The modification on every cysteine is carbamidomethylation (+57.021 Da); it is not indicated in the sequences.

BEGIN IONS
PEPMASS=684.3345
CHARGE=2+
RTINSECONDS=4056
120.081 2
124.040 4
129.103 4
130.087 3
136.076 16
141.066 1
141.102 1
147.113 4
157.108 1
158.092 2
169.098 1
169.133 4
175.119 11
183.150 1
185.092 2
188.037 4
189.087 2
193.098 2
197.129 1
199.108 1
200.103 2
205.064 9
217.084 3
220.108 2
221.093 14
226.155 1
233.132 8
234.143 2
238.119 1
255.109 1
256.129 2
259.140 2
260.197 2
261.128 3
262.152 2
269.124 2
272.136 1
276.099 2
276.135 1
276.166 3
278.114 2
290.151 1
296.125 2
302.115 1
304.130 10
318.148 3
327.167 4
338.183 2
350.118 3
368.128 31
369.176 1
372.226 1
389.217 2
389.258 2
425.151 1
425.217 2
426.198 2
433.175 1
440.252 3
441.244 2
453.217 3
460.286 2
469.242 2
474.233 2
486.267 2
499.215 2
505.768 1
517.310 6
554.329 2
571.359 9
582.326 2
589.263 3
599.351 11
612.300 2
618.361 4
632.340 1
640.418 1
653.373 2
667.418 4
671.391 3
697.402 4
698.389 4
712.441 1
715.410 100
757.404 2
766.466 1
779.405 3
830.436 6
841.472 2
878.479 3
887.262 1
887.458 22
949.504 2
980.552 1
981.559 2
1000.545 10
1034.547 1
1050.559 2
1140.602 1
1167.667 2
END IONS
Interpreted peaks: 175.119 (y1 +R), 276.166 (y2 +T), 460.286 (y4 +AL), 517.310 (y5 +G), 618.361 (y6 +T), 715.410 (y7 +P), 830.436 (y8 +D), 887.458 (y9 +G), 1000.545 (y10 +I), 221.093 (b2 +YG), 368.128 (b3 +M[Oxidation]), 157.108 (y1-H2O), 158.092 (y1-NH3), 259.140 (y2-NH3), 372.226 (y3-NH3), 697.402 (y7-H2O), 698.389 (y7-NH3), 1140.602 (y12-CH4SO), 304.130 (b3-CH4SO), 350.118 (b3-H2O), 474.233 (b5-CH4SO), 589.263 (b6-CH4SO), 193.098 (a2), 199.108 (PT internal), 205.064 (GM[Oxidation] internal), 233.132 (M[Oxidation]I-CO internal), 238.119 (PTG-H2O internal), 256.129 (PTG internal), 261.128 (M[Oxidation]I internal), 318.148 (GM[Oxidation]I internal), 327.167 (PTGA internal), 433.175 (M[Oxidation]IGD internal), 440.252 (PTGAL internal), 136.076 (immonium Y)
Putative peptide: YGM[Oxidation]IGDPTGALTR
Assignment confidence: 0.99
Modified residues: oxidation on M3
Chemical formula: C58H94N16O20S
Precursor error: -0.5 ppm
Explained intensity: 67%
Backbone bonds with an ion: 10 of 12
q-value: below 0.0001
From protein: Alkyl hydroperoxide reductase C (ahpC, B4ETU3)
Organism: Proteus mirabilis
Precursor neutral mass: 1366.654 Da

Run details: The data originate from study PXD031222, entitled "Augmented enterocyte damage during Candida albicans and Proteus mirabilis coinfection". Species in the dataset: Candida albicans and Proteus mirabilis HI4320. Sample conditions: strain: HI4320; medium: KBM cell culture medium; treatment: none (unconditioned medium); time: 5 h. Cleavage enzyme: trypsin. Instrument of acquisition: Q Exactive HF.